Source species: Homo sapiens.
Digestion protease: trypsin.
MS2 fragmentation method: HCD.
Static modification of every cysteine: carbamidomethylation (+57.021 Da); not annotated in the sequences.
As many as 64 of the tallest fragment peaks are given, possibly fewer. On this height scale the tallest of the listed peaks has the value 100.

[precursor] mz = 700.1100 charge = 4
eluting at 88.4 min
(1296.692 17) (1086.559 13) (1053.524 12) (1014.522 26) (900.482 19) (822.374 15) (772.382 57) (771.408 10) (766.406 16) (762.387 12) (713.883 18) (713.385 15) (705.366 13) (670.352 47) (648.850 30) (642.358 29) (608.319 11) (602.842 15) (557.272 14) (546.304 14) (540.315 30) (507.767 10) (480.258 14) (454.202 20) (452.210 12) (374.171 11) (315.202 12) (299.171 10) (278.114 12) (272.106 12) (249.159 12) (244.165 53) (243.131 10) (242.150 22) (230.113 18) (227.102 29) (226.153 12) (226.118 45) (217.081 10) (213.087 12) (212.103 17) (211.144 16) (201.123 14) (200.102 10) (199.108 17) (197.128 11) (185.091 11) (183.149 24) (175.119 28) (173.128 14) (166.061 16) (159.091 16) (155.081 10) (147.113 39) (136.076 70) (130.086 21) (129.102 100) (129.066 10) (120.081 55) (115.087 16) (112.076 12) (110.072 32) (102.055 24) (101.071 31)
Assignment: KSVPQPEFSEAAQTPLWKPQSSEPK isolated at M+1
Est. probability: 85%
Lower-ranked matches: anything else (prob. 15%)
Mods: none
Explained intensity: 42%
Bonds covered: 9 of 24
Taxon: Homo sapiens
Measured neutral mass: 2796.411 Da (M+1 peak)
Peak annotations: y1-H2O = 129.102, y7 = 772.382, F immonium = 120.081, y2 = 244.165, y1 = 147.113, Q immonium = 101.071, b5 = 540.315, y11++ = 648.850, E immonium = 102.055, y1-NH3 = 130.086, y8 = 900.482, b2-NH3 = 199.108, y11 = 1296.692, b7 = 766.406, W immonium = 159.091, y9 = 1086.559, b3 = 315.202, y2-H2O = 226.153, internal PQPE = 452.210, internal PEF = 374.171